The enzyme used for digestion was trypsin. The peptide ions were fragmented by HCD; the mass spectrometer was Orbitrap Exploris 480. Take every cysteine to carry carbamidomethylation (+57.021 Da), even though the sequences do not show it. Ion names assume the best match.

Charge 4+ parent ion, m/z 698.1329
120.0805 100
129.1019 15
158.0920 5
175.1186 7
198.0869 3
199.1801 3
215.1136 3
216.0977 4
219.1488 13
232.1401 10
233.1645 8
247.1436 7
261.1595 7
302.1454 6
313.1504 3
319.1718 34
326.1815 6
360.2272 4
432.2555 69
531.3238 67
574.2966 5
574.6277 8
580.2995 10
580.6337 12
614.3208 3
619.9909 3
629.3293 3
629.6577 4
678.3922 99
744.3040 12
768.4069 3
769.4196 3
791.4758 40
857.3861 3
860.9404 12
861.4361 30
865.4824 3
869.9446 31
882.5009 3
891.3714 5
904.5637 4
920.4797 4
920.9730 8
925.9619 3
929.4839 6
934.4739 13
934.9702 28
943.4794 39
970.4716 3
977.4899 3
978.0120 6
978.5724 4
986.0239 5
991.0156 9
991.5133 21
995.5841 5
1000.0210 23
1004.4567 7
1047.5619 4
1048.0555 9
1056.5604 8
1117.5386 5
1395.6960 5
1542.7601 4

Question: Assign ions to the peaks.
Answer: 175.12 (y(1)) | 232.14 (y(2)) | 319.17 (y(3)) | 432.26 (y(4)) | 531.32 (y(5)) | 678.39 (y(6)) | 791.48 (y(7)) | 904.56 (y(8)) | 216.10 (b(2)) | 769.42 (b(7)) | 882.50 (b(8)) | 995.58 (b(9)) | 869.94 (b(16)(2+)) | 580.30 (b(16)(3+)) | 943.48 (b(17)(2+)) | 1000.02 (b(18)(2+)) | 1056.56 (b(19)(2+)) | 158.09 (y(1)-NH3) | 215.11 (y(2)-NH3) | 302.15 (y(3)-NH3) | 198.09 (b(2)-H2O) | 326.18 (b(3)-H2O) | 865.48 (b(8)-NH3) | 768.41 (b(14)-NH3(2+)) | 860.94 (b(16)-H2O(2+)) | 861.44 (b(16)-NH3(2+)) | 934.47 (b(17)-H2O(2+)) | 934.97 (b(17)-NH3(2+)) | 991.02 (b(18)-H2O(2+)) | 991.51 (b(18)-NH3(2+)) | 1047.56 (b(19)-H2O(2+)) | 1048.06 (b(19)-NH3(2+)) | 219.15 (internal FV-CO) | 233.16 (internal FL-CO) | 247.14 (internal FV) | 261.16 (internal FL) | 313.15 (internal PNT) | 360.23 (internal LFV) | 120.08 (imm(F)) | 580.63 (b(16)(3+) iso1)

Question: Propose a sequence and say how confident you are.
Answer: QSKPNTILLPHHADADFLLFVLSGR
Estimated confidence: 99%
Could also be: n/a

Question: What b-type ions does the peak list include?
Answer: b2, b7, b8, b9, b16, b17, b18 and b19.